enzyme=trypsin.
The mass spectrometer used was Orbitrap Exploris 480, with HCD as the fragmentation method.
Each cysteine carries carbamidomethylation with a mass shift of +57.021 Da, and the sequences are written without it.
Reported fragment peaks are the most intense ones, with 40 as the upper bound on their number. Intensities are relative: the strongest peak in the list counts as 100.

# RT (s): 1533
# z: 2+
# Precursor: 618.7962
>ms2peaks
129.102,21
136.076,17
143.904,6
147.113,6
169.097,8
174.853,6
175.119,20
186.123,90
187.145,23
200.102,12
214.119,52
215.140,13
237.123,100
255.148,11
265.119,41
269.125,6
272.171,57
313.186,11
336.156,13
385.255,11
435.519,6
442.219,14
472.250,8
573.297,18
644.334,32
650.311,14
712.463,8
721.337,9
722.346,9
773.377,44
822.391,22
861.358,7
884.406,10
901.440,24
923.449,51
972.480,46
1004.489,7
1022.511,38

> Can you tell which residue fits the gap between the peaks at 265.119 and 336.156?
The residue mass of alanine (A) is 71.037, which matches the gap of 71.037.

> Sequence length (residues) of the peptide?
Residue count: 11.

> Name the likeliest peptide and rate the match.
TYAQEATAEPR, 0.99

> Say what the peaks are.
y1 at 175.119, y2 at 272.171, y4 at 472.250, y5 at 573.297, y6 at 644.334, y7 at 773.377, y8 at 901.440, y9 at 972.480, b2 at 265.119, b3 at 336.156, y2-NH3 at 255.148, y8-NH3 at 884.406, y8-H2O^2+ at 442.219, a2 at 237.123, internal-AQ at 200.102, immonium Y at 136.076
Probably mixed in: NVVTTAGTTSER, charge 2, m/z 618.31; its peaks: b2 at 214.119, b3 at 313.186, y6 at 650.311, y8 at 822.391, y10 at 1022.511